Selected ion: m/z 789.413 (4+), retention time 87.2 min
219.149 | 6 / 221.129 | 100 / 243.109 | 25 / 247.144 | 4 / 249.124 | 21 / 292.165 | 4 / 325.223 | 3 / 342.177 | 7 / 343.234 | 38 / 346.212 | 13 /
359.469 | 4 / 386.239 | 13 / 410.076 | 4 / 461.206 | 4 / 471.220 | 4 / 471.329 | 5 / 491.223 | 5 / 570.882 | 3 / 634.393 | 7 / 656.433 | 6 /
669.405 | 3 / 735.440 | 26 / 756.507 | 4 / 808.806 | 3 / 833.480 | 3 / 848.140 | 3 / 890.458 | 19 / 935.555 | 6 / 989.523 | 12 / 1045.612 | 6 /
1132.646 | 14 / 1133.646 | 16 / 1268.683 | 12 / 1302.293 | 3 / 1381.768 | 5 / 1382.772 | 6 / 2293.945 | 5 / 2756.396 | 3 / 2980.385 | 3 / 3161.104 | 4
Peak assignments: {"343.23": "y3+", "471.33": "y4+", "634.39": "y5+", "735.44": "y6+", "935.56": "y8+", "1268.68": "y11+", "1381.77": "y12+", "249.12": "b2+", "491.22": "b4+", "325.22": "y3-H2O+", "221.13": "a2+", "243.11": "internal NQ", "292.17": "internal YK", "342.18": "internal NQV", "471.22": "internal NQVE", "1382.77": "y12+ iso1"}
Match: TFNQVEIKPEMVGHYLGEFSITYKPVK
How sure: 0.90
Modified residues: none
Chemical formula: C147H224N34O41S
Intensity explained: 63%
Cleavages seen: 9 of 26
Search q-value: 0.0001
Order taken from the database: T1-F2, N3-Q4, V5-Y15, G17-F19, S20-I21, P25-K27

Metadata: The digesting enzyme was trypsin. Acquisition was done on Q Exactive.